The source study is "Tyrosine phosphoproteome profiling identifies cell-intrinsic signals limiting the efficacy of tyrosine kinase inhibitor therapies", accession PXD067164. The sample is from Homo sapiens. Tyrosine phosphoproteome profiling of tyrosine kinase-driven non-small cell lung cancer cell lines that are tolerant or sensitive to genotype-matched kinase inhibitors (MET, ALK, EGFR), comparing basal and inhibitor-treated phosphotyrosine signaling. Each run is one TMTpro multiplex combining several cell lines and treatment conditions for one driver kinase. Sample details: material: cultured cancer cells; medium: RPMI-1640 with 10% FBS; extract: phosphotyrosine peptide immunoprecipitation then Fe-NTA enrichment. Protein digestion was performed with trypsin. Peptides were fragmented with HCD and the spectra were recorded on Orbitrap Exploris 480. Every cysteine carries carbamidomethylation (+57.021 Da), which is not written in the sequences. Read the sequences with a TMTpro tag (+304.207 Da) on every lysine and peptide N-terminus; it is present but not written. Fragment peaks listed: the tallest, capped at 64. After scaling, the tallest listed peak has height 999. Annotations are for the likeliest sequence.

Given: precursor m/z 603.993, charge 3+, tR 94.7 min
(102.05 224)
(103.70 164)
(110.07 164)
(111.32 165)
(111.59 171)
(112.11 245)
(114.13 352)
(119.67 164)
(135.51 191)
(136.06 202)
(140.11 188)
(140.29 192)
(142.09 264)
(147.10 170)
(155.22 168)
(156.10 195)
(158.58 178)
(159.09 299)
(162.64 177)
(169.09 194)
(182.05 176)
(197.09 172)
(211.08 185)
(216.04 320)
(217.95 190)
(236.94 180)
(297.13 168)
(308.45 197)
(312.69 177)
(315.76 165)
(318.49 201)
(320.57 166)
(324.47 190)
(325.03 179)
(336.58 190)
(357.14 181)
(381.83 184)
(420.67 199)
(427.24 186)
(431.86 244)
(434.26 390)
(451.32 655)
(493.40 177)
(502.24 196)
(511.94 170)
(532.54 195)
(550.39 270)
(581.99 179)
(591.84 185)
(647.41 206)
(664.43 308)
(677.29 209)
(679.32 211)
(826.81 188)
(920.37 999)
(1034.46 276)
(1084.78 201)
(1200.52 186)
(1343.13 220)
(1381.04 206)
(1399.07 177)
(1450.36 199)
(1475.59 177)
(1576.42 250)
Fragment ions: 451.32 y(1)+ | 550.39 y(2)+ | 664.43 y(3)+ | 434.26 b(1)+ | 677.29 b(2)+ | 920.37 b(4)+ | 647.41 y(3)-NH3+ | 102.05 imm E | 216.04 imm Y(ph)
Suggested sequence: EY[+79.9663]QDLLNVK
Match confidence: almost certain
Other contenders: -
Modified residues: phosphorylation on Y2 | Molecular formula: C66[13C]14H131N14[15N]4O26P | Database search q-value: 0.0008